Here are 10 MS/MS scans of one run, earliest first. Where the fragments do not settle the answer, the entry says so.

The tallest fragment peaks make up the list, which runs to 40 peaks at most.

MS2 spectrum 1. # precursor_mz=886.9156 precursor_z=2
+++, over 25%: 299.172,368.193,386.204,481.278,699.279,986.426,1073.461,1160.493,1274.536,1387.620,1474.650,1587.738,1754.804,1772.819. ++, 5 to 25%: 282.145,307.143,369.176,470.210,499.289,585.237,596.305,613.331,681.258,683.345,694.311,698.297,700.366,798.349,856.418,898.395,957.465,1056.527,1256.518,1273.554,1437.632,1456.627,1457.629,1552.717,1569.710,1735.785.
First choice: NAISLNSSSTVNN[Deamidated]YC[Carbamidomethyl]K (confidence 0.95)
Fragment assignments: 282.145 b3-17; 299.172 b3; 307.143 y2; 368.193 b4-18; 369.176 b4-17; 386.204 b4; 470.210 y3; 481.278 b5-18; 499.289 b5; 585.237 y4; 596.305 b6-17; 613.331 b6; 683.345 b7-17; 694.311 y12(2+); 699.279 y5; 700.366 b7; 798.349 y6; 856.418 b9-18; 957.465 b10-18; 986.426 y8; 1056.527 b11-18; 1073.461 y9; 1160.493 y10; 1256.518 y11-18; 1274.536 y11; 1387.620 y12; 1457.629 y13-17; 1474.650 y13; 1587.738 y14; 1772.819 parent

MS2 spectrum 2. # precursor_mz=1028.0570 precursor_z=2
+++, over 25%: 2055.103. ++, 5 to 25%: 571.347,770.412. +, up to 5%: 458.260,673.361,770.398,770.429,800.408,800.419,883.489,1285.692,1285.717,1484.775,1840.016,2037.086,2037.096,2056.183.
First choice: TDKLIGGN[Deamidated]AVTTIPDADKPK (confidence 0.85); else other (confidence 0.15)
Fragment assignments: 458.260 b4; 571.347 b5; 673.361 y6; 770.398 y7; 800.419 b8; 883.489 y8; 1285.692 b13; 1484.775 y15; 2055.103 parent

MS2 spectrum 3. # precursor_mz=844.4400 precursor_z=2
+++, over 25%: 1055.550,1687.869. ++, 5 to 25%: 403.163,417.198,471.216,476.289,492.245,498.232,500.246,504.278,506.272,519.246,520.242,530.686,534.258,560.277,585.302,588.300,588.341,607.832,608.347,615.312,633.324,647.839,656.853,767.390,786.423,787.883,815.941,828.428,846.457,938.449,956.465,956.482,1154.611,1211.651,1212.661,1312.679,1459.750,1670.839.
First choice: LDFTGVVQNTITN[Deamidated]HK (confidence 0.80); else other (confidence 0.20)
Fragment assignments: 500.246 y4; 534.258 b5; 615.312 b6-18; 633.324 b6; 647.839 y12-18(2+); 656.853 y12(2+); 787.883 y14(2+); 828.428 y7; 956.482 y8; 1055.550 y9; 1154.611 y10; 1211.651 y11; 1312.679 y12; 1459.750 y13; 1687.869 parent

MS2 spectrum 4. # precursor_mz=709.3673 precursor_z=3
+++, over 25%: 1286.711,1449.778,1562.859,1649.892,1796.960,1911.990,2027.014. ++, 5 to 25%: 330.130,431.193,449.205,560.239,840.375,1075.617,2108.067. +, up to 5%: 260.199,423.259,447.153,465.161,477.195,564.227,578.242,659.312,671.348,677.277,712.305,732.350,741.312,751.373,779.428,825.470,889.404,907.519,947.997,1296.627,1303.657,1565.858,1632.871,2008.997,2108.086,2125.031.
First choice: VDDFSLYPNPAKNELYLK (confidence 0.99)
Fragment assignments: 260.199 y2; 330.130 b3; 423.259 y3; 449.205 a4; 465.161 internal-DDFS; 477.195 b4; 564.227 b5; 659.312 b6-18; 779.428 y6; 840.375 b7; 907.519 y7; 947.997 y16-17(2+); 1075.617 y9; 1286.711 y11; 1449.778 y12; 1562.859 y13; 1632.871 y14-17; 1649.892 y14; 1796.960 y15; 1911.990 y16; 2008.997 y17-18; 2027.014 y17

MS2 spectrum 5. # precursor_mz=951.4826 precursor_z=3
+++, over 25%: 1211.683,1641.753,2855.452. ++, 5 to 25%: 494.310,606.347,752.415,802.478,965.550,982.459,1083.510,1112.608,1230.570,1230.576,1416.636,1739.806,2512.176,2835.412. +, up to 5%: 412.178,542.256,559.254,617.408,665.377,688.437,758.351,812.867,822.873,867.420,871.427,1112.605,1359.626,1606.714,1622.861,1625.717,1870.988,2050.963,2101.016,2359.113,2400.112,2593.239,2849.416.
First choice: KLVIYANYFVPQGQ[Deamidated]FTDDSGNPHIK (confidence 0.98)
Fragment assignments: 494.310 y4; 542.256 y10(2+); 559.254 internal-PQGQ[Deamidated]F; 606.347 b10(2+); 617.408 b5; 665.377 y6; 688.437 b6; 752.415 y7; 802.478 b7; 812.867 y15-17(2+); 867.420 y8; 965.550 b8; 982.459 y9; 1083.510 y10; 1112.608 b9; 1211.683 b10; 1230.576 y11; 1359.626 y12; 1416.636 y13; 1622.861 b14; 1641.753 y15; 1870.988 b16; 2050.963 y18; 2101.016 b18; 2359.113 b21; 2512.176 y22; 2593.239 b23

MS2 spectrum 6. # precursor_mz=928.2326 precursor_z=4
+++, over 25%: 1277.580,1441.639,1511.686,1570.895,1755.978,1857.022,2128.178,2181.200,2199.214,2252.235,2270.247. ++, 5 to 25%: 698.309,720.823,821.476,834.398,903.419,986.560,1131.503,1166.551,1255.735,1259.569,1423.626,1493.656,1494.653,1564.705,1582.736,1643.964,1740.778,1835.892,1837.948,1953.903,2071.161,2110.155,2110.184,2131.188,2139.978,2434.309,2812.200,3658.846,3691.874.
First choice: QLTFNTQ[Deamidated]SNNQYAAGTLTNAPFAPIALTDKDKVR (confidence 0.30); else QLTFN[Deamidated]TQSNNQYAAGTLTNAPFAPIALTDKDKVR (confidence 0.25); else QLTFNTQSNN[Deamidated]QYAAGTLTNAPFAPIALTDKDKVR (confidence 0.05); else Q[Deamidated]LTFNTQSNNQYAAGTLTNAPFAPIALTDKDKVR (confidence 0.05); else other (confidence 0.35)
Positional isomers that this scan does not fully resolve.
Fragment assignments, assuming the first: 821.476 y15(2+); 834.398 b7; 903.419 b8-18; 1131.503 b10-18; 1255.735 y11; 1259.569 b11-18; 1277.580 b11; 1423.626 b12-17; 1493.656 b13-18; 1494.653 b13-17; 1511.686 b13; 1564.705 b14-18; 1570.895 y14; 1740.778 b16; 1755.978 y16; 1857.022 y17; 2071.161 y19; 2110.155 y20-18; 2128.178 y20; 2139.978 b20; 2181.200 y21-18; 2199.214 y21; 2252.235 y22-18; 2270.247 y22

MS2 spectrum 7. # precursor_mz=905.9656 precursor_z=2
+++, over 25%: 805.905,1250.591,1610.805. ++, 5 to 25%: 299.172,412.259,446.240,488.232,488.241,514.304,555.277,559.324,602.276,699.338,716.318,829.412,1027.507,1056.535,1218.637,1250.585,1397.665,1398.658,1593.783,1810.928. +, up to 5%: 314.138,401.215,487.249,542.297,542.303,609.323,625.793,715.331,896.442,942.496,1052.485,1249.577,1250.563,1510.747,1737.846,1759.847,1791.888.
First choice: SLPTDLQNLINNPEN[Deamidated]K (confidence 0.65); else SLPTDLQNLINN[Deamidated]PENK (confidence 0.20); else other (confidence 0.15)
Positional isomers that this scan does not fully resolve.
Fragment assignments, assuming the first: 488.232 y4; 555.277 internal-PTDLQ; 602.276 y5; 609.323 b6-18; 716.318 y6; 805.905 y14(2+); 829.412 y7; 942.496 y8; 1056.535 y9; 1593.783 y14-17; 1610.805 y14; 1810.928 parent

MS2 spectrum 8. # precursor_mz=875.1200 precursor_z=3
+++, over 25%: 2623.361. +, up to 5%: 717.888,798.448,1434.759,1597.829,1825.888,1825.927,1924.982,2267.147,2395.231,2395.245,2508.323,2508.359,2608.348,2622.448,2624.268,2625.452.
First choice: DIKNEVVDIYPTQ[Deamidated]VKDVMTISSK (confidence 0.70); else other (confidence 0.30)
Fragment assignments: 717.888 y13(2+); 798.448 b7; 1434.759 y13; 1597.829 y14; 1825.927 y16; 1924.982 y17; 2267.147 y20; 2395.245 y21; 2508.323 y22; 2623.361 parent

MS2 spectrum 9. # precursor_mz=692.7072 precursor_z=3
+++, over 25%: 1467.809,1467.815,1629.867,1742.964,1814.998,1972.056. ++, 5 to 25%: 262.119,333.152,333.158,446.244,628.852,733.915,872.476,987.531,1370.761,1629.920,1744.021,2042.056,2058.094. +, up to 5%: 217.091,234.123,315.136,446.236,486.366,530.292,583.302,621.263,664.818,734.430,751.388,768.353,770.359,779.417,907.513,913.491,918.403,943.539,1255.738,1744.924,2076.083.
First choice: NFAIYPN[Deamidated]PSKDEVNILLK (confidence 0.60); else NFAIYPNPSKDEVN[Deamidated]ILLK (confidence 0.20); else other (confidence 0.20)
Positional isomers that this scan does not fully resolve.
Fragment assignments, assuming the first: 234.123 a2; 262.119 b2; 333.158 b3; 446.236 b4; 486.366 y4; 872.476 y15(2+); 943.539 y8; 1255.738 y11; 1370.761 y12; 1467.809 y13; 1814.998 y16

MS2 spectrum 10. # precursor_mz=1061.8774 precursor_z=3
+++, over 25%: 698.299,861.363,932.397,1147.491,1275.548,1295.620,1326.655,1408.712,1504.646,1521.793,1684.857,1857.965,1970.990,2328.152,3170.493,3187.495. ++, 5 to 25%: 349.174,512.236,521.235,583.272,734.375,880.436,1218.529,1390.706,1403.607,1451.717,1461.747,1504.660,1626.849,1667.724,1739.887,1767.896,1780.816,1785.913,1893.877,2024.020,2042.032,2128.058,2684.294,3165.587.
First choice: unidentified

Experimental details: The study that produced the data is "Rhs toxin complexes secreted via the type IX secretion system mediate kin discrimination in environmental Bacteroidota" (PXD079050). Taxon: Chryseobacterium nematophagum. Proteins were digested with trypsin. Acquired on timsTOF HT.